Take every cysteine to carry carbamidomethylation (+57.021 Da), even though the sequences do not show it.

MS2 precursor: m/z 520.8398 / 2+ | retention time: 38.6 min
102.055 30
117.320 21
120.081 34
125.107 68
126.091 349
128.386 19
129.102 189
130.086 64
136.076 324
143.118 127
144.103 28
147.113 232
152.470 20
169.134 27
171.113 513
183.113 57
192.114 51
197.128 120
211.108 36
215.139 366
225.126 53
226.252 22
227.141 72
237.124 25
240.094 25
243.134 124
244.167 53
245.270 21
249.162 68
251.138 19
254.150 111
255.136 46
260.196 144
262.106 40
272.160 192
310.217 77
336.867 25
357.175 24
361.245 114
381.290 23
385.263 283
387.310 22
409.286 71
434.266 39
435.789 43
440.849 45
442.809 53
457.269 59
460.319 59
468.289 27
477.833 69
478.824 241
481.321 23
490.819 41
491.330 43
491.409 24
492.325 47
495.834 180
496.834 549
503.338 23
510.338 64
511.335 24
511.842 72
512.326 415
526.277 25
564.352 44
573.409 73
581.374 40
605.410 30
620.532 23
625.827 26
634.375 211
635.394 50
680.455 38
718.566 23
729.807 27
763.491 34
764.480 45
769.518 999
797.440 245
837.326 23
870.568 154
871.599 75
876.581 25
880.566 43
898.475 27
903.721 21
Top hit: (+42.01)-KTPVIVTLK
P(correct): 0.99
Modified residues: acetylation on the N-terminus
Matched intensity: 50%
Bond coverage: 7 of 8
Measured neutral mass: 1039.665 Da
Labelled peaks: 129.102 y1-H2O, 130.086 y1-NH3, 143.118 a1, 147.113 y1, 169.134 internal PV-CO, 171.113 b1, 197.128 internal PV, 215.139 internal TL, 244.167 a2, 254.150 b2-H2O, 255.136 b2-NH3, 260.196 y2, 272.160 b2, 361.245 y3, 385.263 y7++, 435.789 y8++, 460.319 y4, 468.289 b4, 511.842 prec-H2O++, 512.326 prec-NH3++, 581.374 b5, 769.518 y7, 870.568 y8

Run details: Organism(s): Homo sapiens. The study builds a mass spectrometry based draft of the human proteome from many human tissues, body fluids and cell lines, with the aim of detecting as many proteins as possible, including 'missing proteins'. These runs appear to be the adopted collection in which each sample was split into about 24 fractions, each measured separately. Digested with trypsin. These are HCD spectra.